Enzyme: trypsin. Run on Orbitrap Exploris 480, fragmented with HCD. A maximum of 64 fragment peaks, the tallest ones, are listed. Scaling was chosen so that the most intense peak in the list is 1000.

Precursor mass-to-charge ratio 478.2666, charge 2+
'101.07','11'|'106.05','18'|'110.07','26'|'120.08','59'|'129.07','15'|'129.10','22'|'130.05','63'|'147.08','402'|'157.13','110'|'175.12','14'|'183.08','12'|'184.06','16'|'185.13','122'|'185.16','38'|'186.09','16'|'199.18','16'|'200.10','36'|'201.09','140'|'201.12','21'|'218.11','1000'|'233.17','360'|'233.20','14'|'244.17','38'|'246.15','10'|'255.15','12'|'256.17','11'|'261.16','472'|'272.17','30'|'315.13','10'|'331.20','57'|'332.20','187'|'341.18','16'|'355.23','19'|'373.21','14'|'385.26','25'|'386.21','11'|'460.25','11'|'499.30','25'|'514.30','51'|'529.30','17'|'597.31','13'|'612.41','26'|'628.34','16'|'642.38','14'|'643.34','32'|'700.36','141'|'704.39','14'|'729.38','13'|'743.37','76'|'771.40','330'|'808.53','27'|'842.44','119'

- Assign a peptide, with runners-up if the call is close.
  1) LAAGEELPR | 0.99

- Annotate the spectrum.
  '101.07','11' ?|'106.05','18' ?|'110.07','26' ?|'120.08','59' ?|'129.07','15' ?|'129.10','22' ?|'130.05','63' ?|'147.08','402' ?|'157.13','110' a2|'175.12','14' y1|'183.08','12' ?|'184.06','16' ?|'185.13','122' b2|'185.16','38' ?|'186.09','16' ?|'199.18','16' ?|'200.10','36' internal AAG|'201.09','140' ?|'201.12','21' ?|'218.11','1000' ?|'233.17','360' ?|'233.20','14' ?|'244.17','38' ?|'246.15','10' ?|'255.15','12' y2-NH3|'256.17','11' b3|'261.16','472' ?|'272.17','30' y2|'315.13','10' ?|'331.20','57' ?|'332.20','187' ?|'341.18','16' ?|'355.23','19' ?|'373.21','14' ?|'385.26','25' y3|'386.21','11' y7 2+|'460.25','11' ?|'499.30','25' ?|'514.30','51' y4|'529.30','17' ?|'597.31','13' ?|'612.41','26' ?|'628.34','16' ?|'642.38','14' ?|'643.34','32' y5|'700.36','141' y6|'704.39','14' ?|'729.38','13' ?|'743.37','76' ?|'771.40','330' y7|'808.53','27' ?|'842.44','119' y8

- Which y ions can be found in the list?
  y1, y2, y3, y4, y5, y6, y7 and y8.